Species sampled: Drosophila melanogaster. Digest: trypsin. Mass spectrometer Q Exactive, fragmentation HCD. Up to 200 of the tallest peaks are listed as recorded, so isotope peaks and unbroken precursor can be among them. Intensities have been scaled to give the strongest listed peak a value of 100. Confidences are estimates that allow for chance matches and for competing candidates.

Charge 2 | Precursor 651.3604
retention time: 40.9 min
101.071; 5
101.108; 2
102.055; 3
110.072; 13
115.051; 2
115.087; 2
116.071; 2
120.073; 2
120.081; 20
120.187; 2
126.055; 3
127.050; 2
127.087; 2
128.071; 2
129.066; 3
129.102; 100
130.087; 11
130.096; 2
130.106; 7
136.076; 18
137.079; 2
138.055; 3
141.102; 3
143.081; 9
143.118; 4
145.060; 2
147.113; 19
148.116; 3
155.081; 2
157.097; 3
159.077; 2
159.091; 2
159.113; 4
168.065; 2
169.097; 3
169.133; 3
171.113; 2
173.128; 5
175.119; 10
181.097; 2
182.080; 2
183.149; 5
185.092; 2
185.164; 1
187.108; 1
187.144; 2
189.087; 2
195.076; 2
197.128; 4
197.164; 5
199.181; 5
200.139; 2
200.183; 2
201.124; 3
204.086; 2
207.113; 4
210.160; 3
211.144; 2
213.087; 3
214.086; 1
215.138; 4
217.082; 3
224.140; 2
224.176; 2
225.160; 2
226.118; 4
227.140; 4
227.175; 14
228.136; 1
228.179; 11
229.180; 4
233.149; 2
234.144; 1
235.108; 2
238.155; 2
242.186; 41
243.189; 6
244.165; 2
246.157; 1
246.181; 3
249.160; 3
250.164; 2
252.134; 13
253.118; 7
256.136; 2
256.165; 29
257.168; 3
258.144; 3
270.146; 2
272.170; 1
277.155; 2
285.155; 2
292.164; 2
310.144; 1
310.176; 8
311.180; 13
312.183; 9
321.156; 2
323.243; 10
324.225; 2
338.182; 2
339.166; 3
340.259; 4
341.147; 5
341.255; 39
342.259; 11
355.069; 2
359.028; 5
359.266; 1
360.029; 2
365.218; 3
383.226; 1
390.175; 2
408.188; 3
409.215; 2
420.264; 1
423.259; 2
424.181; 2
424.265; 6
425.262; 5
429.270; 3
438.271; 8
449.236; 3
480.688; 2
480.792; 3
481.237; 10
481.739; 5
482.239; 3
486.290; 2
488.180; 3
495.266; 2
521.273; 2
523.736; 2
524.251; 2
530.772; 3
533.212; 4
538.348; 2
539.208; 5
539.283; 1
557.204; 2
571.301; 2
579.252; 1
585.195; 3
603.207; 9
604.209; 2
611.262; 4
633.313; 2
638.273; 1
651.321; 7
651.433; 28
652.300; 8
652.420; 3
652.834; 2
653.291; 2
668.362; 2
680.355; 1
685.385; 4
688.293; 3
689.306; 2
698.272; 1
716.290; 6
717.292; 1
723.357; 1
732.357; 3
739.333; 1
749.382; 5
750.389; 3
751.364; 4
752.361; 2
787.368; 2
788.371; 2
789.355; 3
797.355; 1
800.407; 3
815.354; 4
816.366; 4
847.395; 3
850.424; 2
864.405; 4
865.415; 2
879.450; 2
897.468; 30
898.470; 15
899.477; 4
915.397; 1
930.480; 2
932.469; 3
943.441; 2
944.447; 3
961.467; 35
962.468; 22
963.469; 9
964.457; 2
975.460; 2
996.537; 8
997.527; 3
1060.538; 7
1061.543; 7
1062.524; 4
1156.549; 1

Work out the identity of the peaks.
101.071 -> immonium Q; 101.108 -> immonium K; 129.102 -> y1-H2O; 130.087 -> y1-NH3; 130.106 -> y1-H2O M+1; 147.113 -> y1; 148.116 -> y1 M+1; 224.176 -> b2-H2O; 225.160 -> b2-NH3; 242.186 -> b2; 243.189 -> b2 M+1; 246.181 -> y2; 323.243 -> b3-H2O; 324.225 -> b3-NH3; 341.147 -> PDQ internal; 341.255 -> b3; 342.259 -> b3 M+1; 359.266 -> y3; 449.236 -> y8-CH4SO^2; 481.237 -> y8^2; 481.739 -> y8^2 M+1; 482.239 -> y8^2 M+2; 488.180 -> PDQM(+15.99) internal; 530.772 -> y9^2; 603.207 -> PDQM(+15.99)D internal; 604.209 -> PDQM(+15.99)D internal M+1; 685.385 -> y6-CH4SO; 716.290 -> PDQM(+15.99)DI internal; 717.292 -> PDQM(+15.99)DI internal M+1; 732.357 -> y6-NH3; 749.382 -> y6; 750.389 -> y6 M+1; 847.395 -> y7-NH3; 864.405 -> y7; 865.415 -> y7 M+1; 897.468 -> y8-CH4SO; 898.470 -> y8-CH4SO M+1; 899.477 -> y8-CH4SO M+2; 944.447 -> y8-NH3; 961.467 -> y8; 962.468 -> y8 M+1; 963.469 -> y8 M+2; 996.537 -> y9-CH4SO; 1060.538 -> y9; 1061.543 -> y9 M+1

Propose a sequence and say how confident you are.
- LKVPDQM(+15.99)DIVK [0.99]

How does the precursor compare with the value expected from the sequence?
Error in ppm: +0.1 (calculated m/z 651.3603).

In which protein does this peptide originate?
Small ribosomal subunit protein eS19A (RpS19a, P39018), residues 28 to 38.